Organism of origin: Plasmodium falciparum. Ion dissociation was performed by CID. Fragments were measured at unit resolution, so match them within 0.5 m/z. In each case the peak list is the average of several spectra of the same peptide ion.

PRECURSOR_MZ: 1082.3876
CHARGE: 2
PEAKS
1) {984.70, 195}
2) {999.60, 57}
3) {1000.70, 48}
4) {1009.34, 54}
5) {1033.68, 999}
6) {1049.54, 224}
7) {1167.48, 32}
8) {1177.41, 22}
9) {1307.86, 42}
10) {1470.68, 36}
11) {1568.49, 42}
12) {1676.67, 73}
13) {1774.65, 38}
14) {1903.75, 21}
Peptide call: FSVFDS[Phospho]DDNS[Phospho]EEEIENK (confidence 0.65); alternatively FS[Phospho]VFDSDDNS[Phospho]EEEIENK (confidence 0.10); alternatively FS[Phospho]VFDS[Phospho]DDNSEEEIENK (confidence 0.10)
Annotation for the leading candidate: 1009.34 [b(9)-H3PO4]; 1033.68 [precursor-H3PO4++]; 1470.68 [y(12)-H3PO4]; 1568.49 [y(12)]; 1676.67 [b(14)-H3PO4]; 1774.65 [b(14)]; 1903.75 [b(15)]